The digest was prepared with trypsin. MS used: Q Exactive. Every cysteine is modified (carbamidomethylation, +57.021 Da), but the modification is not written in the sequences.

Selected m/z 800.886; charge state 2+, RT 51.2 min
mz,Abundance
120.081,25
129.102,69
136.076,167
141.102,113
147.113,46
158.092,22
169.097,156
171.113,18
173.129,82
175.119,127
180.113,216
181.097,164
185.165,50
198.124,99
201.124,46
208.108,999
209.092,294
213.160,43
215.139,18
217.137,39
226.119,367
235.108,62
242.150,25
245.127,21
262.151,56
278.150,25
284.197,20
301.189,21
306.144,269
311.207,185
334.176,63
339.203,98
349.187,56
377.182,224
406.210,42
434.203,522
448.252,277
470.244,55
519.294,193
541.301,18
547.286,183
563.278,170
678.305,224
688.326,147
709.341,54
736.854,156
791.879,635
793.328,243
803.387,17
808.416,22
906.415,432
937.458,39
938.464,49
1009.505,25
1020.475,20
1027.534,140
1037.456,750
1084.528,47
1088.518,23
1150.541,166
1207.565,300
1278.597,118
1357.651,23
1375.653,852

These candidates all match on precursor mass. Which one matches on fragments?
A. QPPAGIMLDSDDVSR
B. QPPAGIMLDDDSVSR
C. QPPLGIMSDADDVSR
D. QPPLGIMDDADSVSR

Pick B, QPPAGIMLDDDSVSR.

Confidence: 99%
Peak annotations: {"141.102": "int. PA-CO", "158.092": "y1-NH3", "169.097": "int. PA", "171.113": "int. GI", "175.119": "y1", "198.124": "a2", "208.108": "b2-H2O", "209.092": "b2-NH3", "226.119": "b2", "242.150": "int. AGI", "245.127": "y2-NH3", "262.151": "y2", "306.144": "b3-NH3", "339.203": "int. PAGI", "377.182": "b4-NH3", "434.203": "b5-NH3", "448.252": "y4", "470.244": "int. PAGIM", "547.286": "b6-NH3", "563.278": "y5", "678.305": "y6", "688.326": "y13(2+)", "736.854": "y14(2+)", "791.879": "p-H2O(2+)", "793.328": "y7", "906.415": "y8", "1020.475": "b10-H2O", "1037.456": "y9", "1150.541": "y10", "1207.565": "y11", "1278.597": "y12", "1357.651": "y13-H2O", "1375.653": "y13"}